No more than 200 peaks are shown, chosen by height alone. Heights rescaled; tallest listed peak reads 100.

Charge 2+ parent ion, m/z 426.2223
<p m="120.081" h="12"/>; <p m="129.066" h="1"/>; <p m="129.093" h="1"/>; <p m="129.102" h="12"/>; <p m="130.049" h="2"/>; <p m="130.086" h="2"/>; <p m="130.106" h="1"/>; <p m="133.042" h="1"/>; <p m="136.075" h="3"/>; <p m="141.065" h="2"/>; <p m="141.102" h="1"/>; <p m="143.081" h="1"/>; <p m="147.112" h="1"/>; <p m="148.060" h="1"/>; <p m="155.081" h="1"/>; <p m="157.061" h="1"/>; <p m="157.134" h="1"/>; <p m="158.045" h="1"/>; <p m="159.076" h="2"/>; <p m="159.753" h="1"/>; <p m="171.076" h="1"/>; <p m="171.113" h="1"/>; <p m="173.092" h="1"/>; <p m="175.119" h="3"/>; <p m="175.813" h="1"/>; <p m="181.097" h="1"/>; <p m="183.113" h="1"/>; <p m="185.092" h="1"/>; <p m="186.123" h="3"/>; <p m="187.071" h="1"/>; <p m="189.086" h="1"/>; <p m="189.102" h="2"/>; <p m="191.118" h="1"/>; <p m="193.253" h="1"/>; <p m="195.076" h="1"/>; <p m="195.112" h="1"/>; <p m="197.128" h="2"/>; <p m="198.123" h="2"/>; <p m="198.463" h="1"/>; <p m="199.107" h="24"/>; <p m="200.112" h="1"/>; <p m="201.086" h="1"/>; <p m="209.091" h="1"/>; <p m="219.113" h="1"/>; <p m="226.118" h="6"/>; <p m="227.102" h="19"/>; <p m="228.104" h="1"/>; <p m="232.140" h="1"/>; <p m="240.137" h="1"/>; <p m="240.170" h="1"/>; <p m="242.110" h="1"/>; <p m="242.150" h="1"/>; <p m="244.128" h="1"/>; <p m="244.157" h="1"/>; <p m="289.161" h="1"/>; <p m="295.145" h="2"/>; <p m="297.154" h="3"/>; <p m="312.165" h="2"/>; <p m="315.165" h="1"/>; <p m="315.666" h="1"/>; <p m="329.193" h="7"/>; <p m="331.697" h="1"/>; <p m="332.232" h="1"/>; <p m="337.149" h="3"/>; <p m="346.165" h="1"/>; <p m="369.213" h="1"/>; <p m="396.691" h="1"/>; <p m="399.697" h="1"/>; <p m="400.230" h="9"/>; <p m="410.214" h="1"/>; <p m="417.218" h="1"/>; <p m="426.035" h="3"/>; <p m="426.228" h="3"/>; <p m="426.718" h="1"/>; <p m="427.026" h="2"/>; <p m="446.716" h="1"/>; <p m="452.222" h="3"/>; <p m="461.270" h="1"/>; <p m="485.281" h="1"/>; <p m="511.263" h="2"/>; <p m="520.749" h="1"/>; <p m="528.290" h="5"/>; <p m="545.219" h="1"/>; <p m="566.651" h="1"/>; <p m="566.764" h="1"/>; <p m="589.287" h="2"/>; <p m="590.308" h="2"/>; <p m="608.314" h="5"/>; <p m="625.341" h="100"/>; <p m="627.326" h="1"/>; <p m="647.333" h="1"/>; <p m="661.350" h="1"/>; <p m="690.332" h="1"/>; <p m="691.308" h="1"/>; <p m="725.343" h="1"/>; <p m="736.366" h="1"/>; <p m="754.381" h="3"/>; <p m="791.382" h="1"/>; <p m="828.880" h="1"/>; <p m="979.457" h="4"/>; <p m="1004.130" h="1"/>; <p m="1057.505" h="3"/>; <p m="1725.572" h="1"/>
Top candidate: EPAGPAPGR
ID confidence: medium
Other contenders: PEAGPAPGR, very low
Precursor neutral mass: 850.430 Da
Identified fragments under the best match: AG internal (129.066), GP internal (155.081), y1+ (175.119), a2+ (199.107), a2+ iso1 (200.112), b2-H2O+ (209.091), PAG internal (226.118), b2+ (227.102), b2+ iso1 (228.104), y2+ (232.140), AGPA internal (297.154), y3-NH3+ (312.165), y3+ (329.193), b4-H2O+ (337.149), y4+ (400.230), precursor-H2O++ (417.218), y7-NH3+ (608.314), y7+ (625.341)

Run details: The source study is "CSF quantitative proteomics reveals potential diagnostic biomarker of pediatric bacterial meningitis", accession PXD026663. The sample was sourced from Homo sapiens. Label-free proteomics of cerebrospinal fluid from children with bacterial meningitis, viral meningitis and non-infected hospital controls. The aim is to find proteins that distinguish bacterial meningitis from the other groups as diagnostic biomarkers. Conditions of this sample: material: cerebrospinal fluid. Digestion was done with trypsin. What were the spectra measured on? Q Exactive. Fragments with a clear isotope pattern were recalculated as singly charged ions.